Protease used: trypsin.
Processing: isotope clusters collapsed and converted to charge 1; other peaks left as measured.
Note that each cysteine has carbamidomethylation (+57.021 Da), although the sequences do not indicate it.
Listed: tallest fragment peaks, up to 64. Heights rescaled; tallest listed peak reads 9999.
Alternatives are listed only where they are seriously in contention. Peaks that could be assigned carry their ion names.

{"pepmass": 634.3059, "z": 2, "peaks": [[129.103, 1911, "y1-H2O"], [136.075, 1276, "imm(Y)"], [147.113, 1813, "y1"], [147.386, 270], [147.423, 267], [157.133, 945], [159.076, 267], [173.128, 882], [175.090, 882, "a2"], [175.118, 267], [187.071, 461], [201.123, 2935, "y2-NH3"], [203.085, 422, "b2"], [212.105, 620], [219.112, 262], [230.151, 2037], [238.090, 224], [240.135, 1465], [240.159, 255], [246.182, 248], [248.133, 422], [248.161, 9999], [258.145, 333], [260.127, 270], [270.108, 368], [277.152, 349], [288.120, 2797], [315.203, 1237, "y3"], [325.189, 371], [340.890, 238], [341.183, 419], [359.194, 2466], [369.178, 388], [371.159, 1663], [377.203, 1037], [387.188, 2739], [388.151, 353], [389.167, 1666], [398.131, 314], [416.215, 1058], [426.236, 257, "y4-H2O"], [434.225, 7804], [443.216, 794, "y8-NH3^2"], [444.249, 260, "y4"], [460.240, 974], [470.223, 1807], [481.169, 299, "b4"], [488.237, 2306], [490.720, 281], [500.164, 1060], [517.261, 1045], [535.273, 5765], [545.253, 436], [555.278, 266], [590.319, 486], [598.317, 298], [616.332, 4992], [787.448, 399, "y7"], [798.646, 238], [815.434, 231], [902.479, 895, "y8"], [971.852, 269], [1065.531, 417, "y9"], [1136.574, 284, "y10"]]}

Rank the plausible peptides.
1) MAYDMLVEPAK, probability 0.99

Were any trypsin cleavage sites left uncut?
Count: 0.

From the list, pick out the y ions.
y1, y3, y4, y7, y8, y9 and y10.

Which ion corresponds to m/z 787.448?
The peak at m/z 787.448 belongs to y7, i.e. the last 7 residues (MLVEPAK), charge 1+.